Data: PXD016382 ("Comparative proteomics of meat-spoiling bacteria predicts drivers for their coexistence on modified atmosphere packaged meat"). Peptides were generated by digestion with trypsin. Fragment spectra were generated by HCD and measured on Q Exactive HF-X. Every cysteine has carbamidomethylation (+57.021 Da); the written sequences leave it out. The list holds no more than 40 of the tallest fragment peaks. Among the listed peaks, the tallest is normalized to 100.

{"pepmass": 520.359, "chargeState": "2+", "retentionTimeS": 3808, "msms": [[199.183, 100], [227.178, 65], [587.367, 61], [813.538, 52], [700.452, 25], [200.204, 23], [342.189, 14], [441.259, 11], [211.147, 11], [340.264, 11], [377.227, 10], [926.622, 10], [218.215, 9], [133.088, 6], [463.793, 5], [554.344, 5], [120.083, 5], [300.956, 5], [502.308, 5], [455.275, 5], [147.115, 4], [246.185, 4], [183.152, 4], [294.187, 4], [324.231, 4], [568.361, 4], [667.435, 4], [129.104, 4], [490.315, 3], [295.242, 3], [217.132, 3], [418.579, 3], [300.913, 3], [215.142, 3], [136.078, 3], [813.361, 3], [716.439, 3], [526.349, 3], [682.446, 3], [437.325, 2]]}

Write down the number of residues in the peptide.
The peptide has 9 residues.

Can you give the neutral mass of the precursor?
Evaluating 2 × (m/z − 1.00728) gives 1038.703 Da.

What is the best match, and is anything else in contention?
LLILPLMVK
Probability: 0.99
Not ruled out: none found

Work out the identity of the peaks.
- a2, 199.183
- b2, 227.178
- y5, 587.367
- y7, 813.538
- y6, 700.452
- int. PLM, 342.189
- int. PLMV, 441.259
- int. LP, 211.147
- b3, 340.264
- y3, 377.227
- y8, 926.622
- int. LPLM, 455.275
- y1, 147.115
- y2, 246.185
- int. LP-28, 183.152
- y5^2, 294.187
- int. ILP, 324.231
- y1-18, 129.104
- y4, 490.315

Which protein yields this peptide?
Membrane protein insertase YidC (oxaAA, A0A2X0SB37, Brochothrix thermosphacta), residues 78 to 86 (shared; other genes: 1).